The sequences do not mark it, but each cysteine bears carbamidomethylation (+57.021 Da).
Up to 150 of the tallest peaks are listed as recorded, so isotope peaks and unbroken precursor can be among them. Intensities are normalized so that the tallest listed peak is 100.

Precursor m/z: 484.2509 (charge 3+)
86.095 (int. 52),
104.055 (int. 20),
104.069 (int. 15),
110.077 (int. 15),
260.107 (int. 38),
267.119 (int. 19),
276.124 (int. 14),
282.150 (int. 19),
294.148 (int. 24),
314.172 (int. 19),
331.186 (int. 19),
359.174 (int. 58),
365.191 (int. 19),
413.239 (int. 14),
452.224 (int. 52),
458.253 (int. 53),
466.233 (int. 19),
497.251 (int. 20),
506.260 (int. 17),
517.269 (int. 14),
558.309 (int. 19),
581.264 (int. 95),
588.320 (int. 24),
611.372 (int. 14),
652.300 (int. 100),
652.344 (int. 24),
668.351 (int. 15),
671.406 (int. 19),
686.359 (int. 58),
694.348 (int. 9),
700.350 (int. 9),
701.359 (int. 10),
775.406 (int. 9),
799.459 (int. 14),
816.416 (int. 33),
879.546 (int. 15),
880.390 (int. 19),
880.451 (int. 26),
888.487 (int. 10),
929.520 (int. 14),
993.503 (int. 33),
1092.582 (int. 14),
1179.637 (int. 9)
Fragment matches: 294.148 y2 | 365.191 y3 | 452.224 y4 | 581.264 y5 | 652.300 y6 | 993.503 y9 | 497.251 y9++ | 1092.582 y10 | 260.107 b3 | 359.174 b4 | 458.253 b5 | 686.359 b7 | 816.416 y8-CH4SO | 668.351 b7-H2O | 314.172 int IAE | 413.239 int IDIA | 86.095 Imm-L/I | 104.055 Imm-M
Matches:
1. GAMVVIDIAESAM(+15.99)K, probability 0.99
PTMs: oxidation on M13
Formula: C61H107N15O21S2
Error: +7.0 ppm
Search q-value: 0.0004
Neutral mass: 1449.731 Da

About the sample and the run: Recorded for this sample: organism: Helicobacter pylori. Peptides were generated by digestion with trypsin.